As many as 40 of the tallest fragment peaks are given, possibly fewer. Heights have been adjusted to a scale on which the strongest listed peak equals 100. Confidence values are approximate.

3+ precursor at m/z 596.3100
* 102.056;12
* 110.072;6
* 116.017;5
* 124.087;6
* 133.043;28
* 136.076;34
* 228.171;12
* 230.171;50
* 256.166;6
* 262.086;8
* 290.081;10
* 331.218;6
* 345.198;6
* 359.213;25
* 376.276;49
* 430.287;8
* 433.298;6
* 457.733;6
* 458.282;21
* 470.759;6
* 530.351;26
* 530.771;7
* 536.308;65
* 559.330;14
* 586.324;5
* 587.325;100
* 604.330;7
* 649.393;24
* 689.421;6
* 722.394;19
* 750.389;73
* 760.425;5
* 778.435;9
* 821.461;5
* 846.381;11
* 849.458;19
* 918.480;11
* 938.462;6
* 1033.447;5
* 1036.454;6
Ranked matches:
  (tmt)-EVEYVC(cam)ELC(cam)K(tmt) | very strong, 99%
PTMs: a TMT 6/10/11-plex tag on the N-terminus, carbamidomethylation on C6, carbamidomethylation on C9 and a TMT 6/10/11-plex tag on K10
Chemical formula: C72[13C]8H129N15[15N]2O24S2
Monoisotopic mass: 1785.9047 Da
Share of listed intensity explained: 81%
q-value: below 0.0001
From protein: LIM and cysteine-rich domains protein 1 (Lmcd1, Q8VEE1)
What each peak is:
  102.056 Imm-E
  133.043 Imm-C(cam)
  136.076 Imm-Y
  230.171 cleaved tag
  262.086 C(cam)E-CO internal
  290.081 C(cam)E internal
  331.218 a1
  359.213 b1
  376.276 y1
  430.287 a2
  458.282 b2
  536.308 y2
  559.330 a3
  587.325 b3
  649.393 y3
  722.394 a4
  750.389 b4
  760.425 y4-H2O
  778.435 y4
  821.461 a5
  849.458 b5
  938.462 y5

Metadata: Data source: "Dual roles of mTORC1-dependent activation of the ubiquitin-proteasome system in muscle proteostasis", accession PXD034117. Material from Mus musculus was analysed. Sample details: material: skeletal muscle. Digestion: trypsin. What were the spectra measured on? Q Exactive HF.